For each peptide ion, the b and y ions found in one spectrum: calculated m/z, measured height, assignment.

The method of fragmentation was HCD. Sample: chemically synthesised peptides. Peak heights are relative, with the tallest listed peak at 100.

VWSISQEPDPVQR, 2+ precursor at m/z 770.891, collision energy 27
  175.12 | 8 <y1>
  286.15 | 57 <b2>
  303.18 | 8 <y2>
  373.19 | 35 <b3>
  486.27 | 4 <b4>
  499.30 | 79 <y4>
  528.26 | 4 <y9 2+>
  573.30 | 4 <b5>
  584.80 | 2 <y10 2+>
  614.33 | 3 <y5>
  628.32 | 3 <y11 2+>
  701.36 | 4 <b6>
  711.38 | 100 <y6>
  721.36 | 5 <y12 2+>
  830.40 | 10 <b7>
  840.42 | 33 <y7>
  968.48 | 21 <y8>
  1042.48 | 2 <b9>
  1055.51 | 67 <y9>
  1168.60 | 14 <y10>
  1238.61 | 4 <b11>
  1255.63 | 47 <y11>

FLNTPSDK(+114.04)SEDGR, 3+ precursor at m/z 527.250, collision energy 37
  175.12 | 14 <y1>
  232.14 | 100 <y2>
  261.16 | 29 <b2>
  347.17 | 31 <y3>
  375.20 | 9 <b3>
  403.19 | 7 <y6 2+>
  460.71 | 2 <y7 2+>
  476.21 | 23 <y4>
  504.22 | 6 <y8 2+>
  552.75 | 90 <y9 2+>
  563.24 | 77 <y5>
  603.27 | 8 <y10 2+>
  660.34 | 2 <b6>
  805.38 | 30 <y6>
  920.41 | 22 <y7>
  1007.44 | 42 <y8>
  1104.49 | 60 <y9>
  1205.54 | 3 <y10>

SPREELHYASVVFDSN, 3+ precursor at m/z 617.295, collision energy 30
  133.06 | 71 <y1>
  220.09 | 40 <y2>
  335.12 | 6 <y3>
  425.21 | 21 <b7 2+>
  482.19 | 5 <y4>
  506.75 | 21 <b8 2+>
  542.26 | 44 <b9 2+>
  585.78 | 73 <b10 2+>
  599.28 | 5 <b5>
  626.30 | 100 <y11 2+>
  635.31 | 45 <b11 2+>
  684.85 | 59 <b12 2+>
  712.36 | 6 <b6>
  758.38 | 7 <b13 2+>
  815.90 | 29 <b14 2+>
  849.42 | 10 <b7>
  859.41 | 8 <b15 2+>
  1012.48 | 3 <b8>
  1083.52 | 3 <b9>
  1269.62 | 2 <b11>
  1368.69 | 1 <b12>

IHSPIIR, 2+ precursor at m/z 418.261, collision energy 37
  175.12 | 48 <y1>
  249.67 | 2 <y4 2+>
  251.15 | 68 <b2>
  288.20 | 7 <y2>
  338.18 | 7 <b3>
  361.72 | 8 <y6 2+>
  401.29 | 5 <y3>
  435.24 | 3 <b4>
  498.34 | 79 <y4>
  585.37 | 100 <y5>
  722.43 | 6 <y6>

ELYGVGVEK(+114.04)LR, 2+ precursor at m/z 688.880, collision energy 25
  175.12 | 4 <y1>
  243.13 | 17 <b2>
  288.20 | 4 <y2>
  406.20 | 5 <b3>
  408.24 | 2 <y6 2+>
  457.77 | 3 <y7 2+>
  463.22 | 10 <b4>
  486.29 | 4 <y8 2+>
  530.34 | 6 <y3>
  562.29 | 11 <b5>
  567.82 | 42 <y9 2+>
  619.31 | 3 <b6>
  624.36 | 2 <y10 2+>
  659.38 | 21 <y4>
  718.38 | 3 <b7>
  758.45 | 10 <y5>
  815.47 | 100 <y6>
  914.54 | 14 <y7>
  971.56 | 37 <y8>
  1134.63 | 21 <y9>
  1202.64 | 2 <b10>

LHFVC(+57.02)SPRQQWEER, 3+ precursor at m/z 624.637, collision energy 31
  175.12 | 5 <y1>
  251.15 | 36 <b2>
  304.16 | 8 <y2>
  398.22 | 8 <b3>
  564.78 | 2 <y8 2+>
  608.30 | 2 <y9 2+>
  619.28 | 2 <y4>
  688.31 | 10 <y10 2+>
  737.85 | 25 <y11 2+>
  747.34 | 1 <y5>
  811.38 | 100 <y12 2+>
  875.40 | 1 <y6>
  879.91 | 3 <y13 2+>

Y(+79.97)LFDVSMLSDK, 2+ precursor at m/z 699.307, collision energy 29
  147.11 | 10 <y1>
  262.14 | 7 <y2>
  349.17 | 17 <y3>
  357.12 | 42 <b2>
  462.26 | 14 <y4>
  504.19 | 7 <b3>
  593.30 | 9 <y5>
  619.22 | 9 <b4>
  680.33 | 64 <y6>
  718.28 | 3 <b5>
  779.40 | 31 <y7>
  894.42 | 64 <y8>
  1041.49 | 100 <y9>
  1154.58 | 7 <y10>

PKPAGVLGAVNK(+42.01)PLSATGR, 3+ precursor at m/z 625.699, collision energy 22
  226.15 | 7 <b2>
  351.20 | 27 <y7 2+>
  404.23 | 3 <y4>
  436.25 | 9 <y8 2+>
  445.78 | 3 <b10 2+>
  491.26 | 11 <y5>
  493.27 | 13 <y9 2+>
  502.80 | 9 <b11 2+>
  542.81 | 2 <y10 2+>
  550.33 | 2 <b6>
  587.85 | 67 <b12 2+>
  604.34 | 7 <y6>
  606.84 | 3 <y12 2+>
  692.92 | 9 <b14 2+>
  701.39 | 100 <y7>
  736.44 | 3 <b15 2+>
  791.48 | 8 <b9>
  825.47 | 17 <y17 2+>
  871.50 | 8 <y8>
  890.55 | 9 <b10>
  985.54 | 11 <y9>
  1004.59 | 2 <b11>
  1174.69 | 11 <b12>